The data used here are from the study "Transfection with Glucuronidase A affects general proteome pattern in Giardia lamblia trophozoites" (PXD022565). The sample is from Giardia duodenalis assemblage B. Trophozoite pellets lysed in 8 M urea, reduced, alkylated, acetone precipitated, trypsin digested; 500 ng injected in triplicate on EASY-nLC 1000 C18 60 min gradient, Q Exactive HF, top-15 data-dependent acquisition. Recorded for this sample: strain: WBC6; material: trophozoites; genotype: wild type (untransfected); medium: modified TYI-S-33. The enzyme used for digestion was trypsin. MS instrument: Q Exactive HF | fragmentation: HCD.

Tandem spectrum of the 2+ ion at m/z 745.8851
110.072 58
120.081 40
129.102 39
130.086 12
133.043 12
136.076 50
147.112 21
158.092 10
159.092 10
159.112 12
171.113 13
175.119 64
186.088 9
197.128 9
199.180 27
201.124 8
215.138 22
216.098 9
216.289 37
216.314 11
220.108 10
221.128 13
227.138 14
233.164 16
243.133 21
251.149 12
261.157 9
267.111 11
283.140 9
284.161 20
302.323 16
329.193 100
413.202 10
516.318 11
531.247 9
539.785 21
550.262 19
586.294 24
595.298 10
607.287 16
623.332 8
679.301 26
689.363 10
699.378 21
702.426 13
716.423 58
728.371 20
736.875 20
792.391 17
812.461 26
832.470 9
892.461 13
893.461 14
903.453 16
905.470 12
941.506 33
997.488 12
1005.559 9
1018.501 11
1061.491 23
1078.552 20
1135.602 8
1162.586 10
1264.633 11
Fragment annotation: imm. H (110.07), y1-NH3 (158.09), int(LG) (171.11), y1 (175.12), int(EL-CO) (215.14), b2 (227.14), int(EL) (243.13), int(EH) (267.11), b3 (284.16), y3 (329.19), b4 (413.20), y10++ (539.79), b5 (550.26), y6 (586.29), y11-H2O++ (595.30), b6 (679.30), y13++ (689.36), y7 (699.38), precursor-H2O++ (736.88), b7 (792.39), y8 (812.46), b8 (905.47), y9 (941.51), y10 (1078.55), b11 (1162.59), y12 (1264.63)
Candidate: (ac)-ALGEHELLAADGPR
Probability correct: 99%
Runners-up: none in contention
PTMs: acetylation on the N-terminus | Calculated mass: 1489.7525 Da | Mass error: +2.1 ppm | Observed mass: 1489.756 Da | Stretches of unproven order: A9-D11, G12-P13